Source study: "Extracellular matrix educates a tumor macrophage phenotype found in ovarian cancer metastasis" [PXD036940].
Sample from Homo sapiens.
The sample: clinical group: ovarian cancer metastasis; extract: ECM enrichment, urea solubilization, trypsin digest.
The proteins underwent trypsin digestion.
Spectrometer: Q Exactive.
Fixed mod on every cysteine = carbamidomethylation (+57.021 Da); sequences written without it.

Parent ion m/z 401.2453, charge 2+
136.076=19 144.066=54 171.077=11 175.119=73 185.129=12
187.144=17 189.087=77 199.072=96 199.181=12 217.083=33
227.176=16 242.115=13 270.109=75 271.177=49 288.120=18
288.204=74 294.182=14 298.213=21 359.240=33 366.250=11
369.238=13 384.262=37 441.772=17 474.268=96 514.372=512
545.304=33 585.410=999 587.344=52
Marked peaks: y1 175.119 | y2 288.204 | y4 514.372 | y5 585.410 | b2 217.083 | b3 288.120 | y2-NH3 271.177 | y3-NH3 384.262 | b2-H2O 199.072 | b3-H2O 270.109 | a2 189.087 | internal AL 185.129 | internal LL-CO 199.181 | internal LL 227.176 | internal ALL 298.213
Assignment: DTALLLR
How sure: good, 90%
Chemical formula: C35H64N10O11 | Precursor mass error: +0.6 ppm | Bonds covered: 4 of 6 | Protein: Hormone-sensitive lipase (LIPE, Q05469) | Position in protein: 812-818 | Organism: Homo sapiens | Observed mass: 800.476 Da